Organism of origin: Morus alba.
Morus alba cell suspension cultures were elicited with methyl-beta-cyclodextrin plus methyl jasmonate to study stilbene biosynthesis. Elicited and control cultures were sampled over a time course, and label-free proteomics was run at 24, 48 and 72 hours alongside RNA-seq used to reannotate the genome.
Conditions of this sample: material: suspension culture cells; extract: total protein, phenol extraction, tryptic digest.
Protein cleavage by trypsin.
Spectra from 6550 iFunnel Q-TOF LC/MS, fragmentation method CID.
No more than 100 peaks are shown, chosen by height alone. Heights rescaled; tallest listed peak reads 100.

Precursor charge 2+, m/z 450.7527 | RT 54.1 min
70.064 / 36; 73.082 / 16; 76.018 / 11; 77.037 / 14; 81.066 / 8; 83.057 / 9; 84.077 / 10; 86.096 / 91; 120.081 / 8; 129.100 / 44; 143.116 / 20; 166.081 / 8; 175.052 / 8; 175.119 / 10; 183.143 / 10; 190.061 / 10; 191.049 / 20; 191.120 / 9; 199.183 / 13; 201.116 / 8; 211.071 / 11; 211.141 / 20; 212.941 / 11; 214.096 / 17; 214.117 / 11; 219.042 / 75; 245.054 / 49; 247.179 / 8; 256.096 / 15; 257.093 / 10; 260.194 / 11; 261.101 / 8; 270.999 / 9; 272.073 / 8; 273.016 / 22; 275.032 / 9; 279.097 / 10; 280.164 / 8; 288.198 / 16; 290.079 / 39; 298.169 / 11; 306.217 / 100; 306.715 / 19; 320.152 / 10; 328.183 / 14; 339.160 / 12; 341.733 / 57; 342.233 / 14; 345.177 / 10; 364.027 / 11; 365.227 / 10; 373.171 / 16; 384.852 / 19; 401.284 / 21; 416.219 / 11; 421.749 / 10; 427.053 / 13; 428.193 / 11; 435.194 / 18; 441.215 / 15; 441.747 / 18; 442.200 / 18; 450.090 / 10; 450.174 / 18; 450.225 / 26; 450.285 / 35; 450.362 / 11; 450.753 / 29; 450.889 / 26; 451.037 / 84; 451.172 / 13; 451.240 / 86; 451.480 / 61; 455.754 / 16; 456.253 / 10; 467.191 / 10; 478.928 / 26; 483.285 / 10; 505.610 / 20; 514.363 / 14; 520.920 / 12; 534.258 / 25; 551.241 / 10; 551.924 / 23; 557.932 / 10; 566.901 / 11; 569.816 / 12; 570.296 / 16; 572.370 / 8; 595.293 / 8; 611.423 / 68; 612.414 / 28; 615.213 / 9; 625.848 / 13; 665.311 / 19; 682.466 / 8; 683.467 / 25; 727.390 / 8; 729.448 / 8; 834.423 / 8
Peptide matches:
1. [Formyl]-TC[Carbamidomethyl]PLLLR: 0.80
2. T[Formyl]C[Carbamidomethyl]PLLLR: 0.10
Too few site-determining ions to place the modification firmly.
Peaks accounted for under the best match: 175.119 [y_1]; 288.198 [y_2]; 401.284 [y_3]; 514.363 [y_4]; 611.423 [y_5]; 306.217 [y_5++]; 290.079 [b_2]; 272.073 [b_2-H2O]; 595.293 [b_5-H2O]; 441.747 [prec-H2O++]; 450.753 [prec++]; 70.064 [P immonium]; 86.096 [L/I immonium]; 306.715 [y_5++ 13C]